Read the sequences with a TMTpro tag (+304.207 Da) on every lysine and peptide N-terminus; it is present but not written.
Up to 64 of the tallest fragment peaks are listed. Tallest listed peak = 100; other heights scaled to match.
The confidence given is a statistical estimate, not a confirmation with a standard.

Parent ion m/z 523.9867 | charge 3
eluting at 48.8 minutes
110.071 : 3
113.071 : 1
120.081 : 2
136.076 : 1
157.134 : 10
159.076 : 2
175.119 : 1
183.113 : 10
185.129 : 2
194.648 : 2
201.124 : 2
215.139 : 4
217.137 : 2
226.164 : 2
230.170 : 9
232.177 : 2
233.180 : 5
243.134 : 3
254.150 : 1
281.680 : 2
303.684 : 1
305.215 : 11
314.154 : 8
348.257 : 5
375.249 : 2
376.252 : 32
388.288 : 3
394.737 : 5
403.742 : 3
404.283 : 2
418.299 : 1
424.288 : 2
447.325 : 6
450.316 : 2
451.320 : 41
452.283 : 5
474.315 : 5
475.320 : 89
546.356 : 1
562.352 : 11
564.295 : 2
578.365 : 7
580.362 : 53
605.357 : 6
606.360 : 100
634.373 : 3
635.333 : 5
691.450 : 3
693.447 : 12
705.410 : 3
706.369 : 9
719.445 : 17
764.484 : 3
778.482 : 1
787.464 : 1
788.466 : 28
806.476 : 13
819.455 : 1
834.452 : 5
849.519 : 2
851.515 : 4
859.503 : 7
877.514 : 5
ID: AVMISAIEK (0.99)
PTMs: only the fixed ones
Chemical formula: C58[13C]14H126N12[15N]4O19S
Calculated mass: 1568.9457 Da
Intensity explained: 82%
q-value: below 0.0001
Taxon: Homo sapiens
Precursor neutral mass: 1568.938 Da
Annotation:
- int AI-CO, 157.13
- int SA, 159.08
- int IS-H2O, 183.11
- int AI, 185.13
- int IS, 201.12
- int IE-CO, 215.14
- y1++, 226.16
- int IE, 243.13
- y2-H2O++, 281.68
- intact tag, 305.22
- a1+, 348.26
- b1+, 376.25
- a2+, 447.33
- y1+, 451.32
- b2+, 475.32
- y2-H2O+, 562.35
- a3+, 578.37
- y2+, 580.36
- b3+, 606.36
- a4+, 691.45
- y3+, 693.45
- b4+, 719.45
- y4+, 764.48
- a5+, 778.48
- b5-H2O+, 788.47
- b5+, 806.48
- a6+, 849.52
- y5+, 851.52
- b6-H2O+, 859.50
- b6+, 877.51

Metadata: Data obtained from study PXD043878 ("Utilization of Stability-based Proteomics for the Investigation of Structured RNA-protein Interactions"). The sample was taken from Homo sapiens. The digesting enzyme was trypsin. Instrument used: Orbitrap Exploris 480. Fragmentation used: HCD.